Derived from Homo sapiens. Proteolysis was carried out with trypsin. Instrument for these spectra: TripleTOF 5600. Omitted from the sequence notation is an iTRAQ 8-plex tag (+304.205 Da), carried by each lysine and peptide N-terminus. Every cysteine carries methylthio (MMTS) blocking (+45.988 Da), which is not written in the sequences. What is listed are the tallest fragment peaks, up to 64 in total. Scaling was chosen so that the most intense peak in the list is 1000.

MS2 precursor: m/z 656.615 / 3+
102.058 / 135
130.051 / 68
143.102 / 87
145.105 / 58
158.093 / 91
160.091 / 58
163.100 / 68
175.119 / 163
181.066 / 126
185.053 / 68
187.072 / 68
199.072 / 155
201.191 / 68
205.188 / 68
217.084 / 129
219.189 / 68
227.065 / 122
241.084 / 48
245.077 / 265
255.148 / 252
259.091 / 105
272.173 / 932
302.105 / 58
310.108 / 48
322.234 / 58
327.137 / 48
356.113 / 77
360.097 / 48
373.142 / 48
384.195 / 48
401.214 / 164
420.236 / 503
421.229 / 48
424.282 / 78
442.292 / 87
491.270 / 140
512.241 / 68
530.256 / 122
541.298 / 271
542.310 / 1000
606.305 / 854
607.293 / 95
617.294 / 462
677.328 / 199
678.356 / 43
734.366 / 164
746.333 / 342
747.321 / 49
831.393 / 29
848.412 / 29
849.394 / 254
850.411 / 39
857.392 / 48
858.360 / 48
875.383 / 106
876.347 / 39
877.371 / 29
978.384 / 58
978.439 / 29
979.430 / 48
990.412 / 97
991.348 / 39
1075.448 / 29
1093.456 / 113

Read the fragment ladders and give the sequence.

The precursor is at m/z 656.615, its charge is 3+, and its neutral mass is 1966.823 Da.

Reading the y ions from the C-terminus, with water plus a proton (19.018) as the start:
y1 175.119: +156.101 = R
y2 272.173: +97.054 = P
y3 401.214: +129.041 = E
y4 530.256: +129.042 = E
y5 617.294: +87.038 = S
y6 746.333: +129.039 = E
y7 875.383: +129.050 = E
y8 990.412: +115.029 = D
Gap from the last y ion to MH+: 977.42 = a stretch that the mass alone does not identify

Start at 1.007 (a proton) and follow the b series from the N-terminus:
b1 420.236: +419.229 = D with the terminal +304.21
b2 491.270: +71.034 = A
b3 606.305: +115.035 = D
b4 677.328: +71.023 = A
b5 734.366: +57.038 = G
b6 849.394: +115.028 = D
b7 978.439: +129.045 = E
b8 1093.456: +115.017 = D

The match is DADAGDEDEESEEPR (calculated mass 1966.818 Da).

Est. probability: 0.99
Annotated peaks: y1+ = 175.119, y2+ = 272.173, y3+ = 401.214, y4+ = 530.256, y5+ = 617.294, y6+ = 746.333, y7+ = 875.383, y8+ = 990.412, b1+ = 420.236, b2+ = 491.270, b3+ = 606.305, b4+ = 677.328, b5+ = 734.366, b6+ = 849.394, b7+ = 978.439, b8+ = 1093.456, y1-NH3+ = 158.093, y2-NH3+ = 255.148, y3-NH3+ = 384.195, y4-H2O+ = 512.241, y7-NH3+ = 858.360, b6-H2O+ = 831.393, b8-H2O+ = 1075.448, int(AD) = 187.072, int(ES-H2O) = 199.072, int(ES) = 217.084, int(DE-H2O) = 227.065, int(EE-H2O) = 241.084, int(DE) = 245.077, int(EE) = 259.091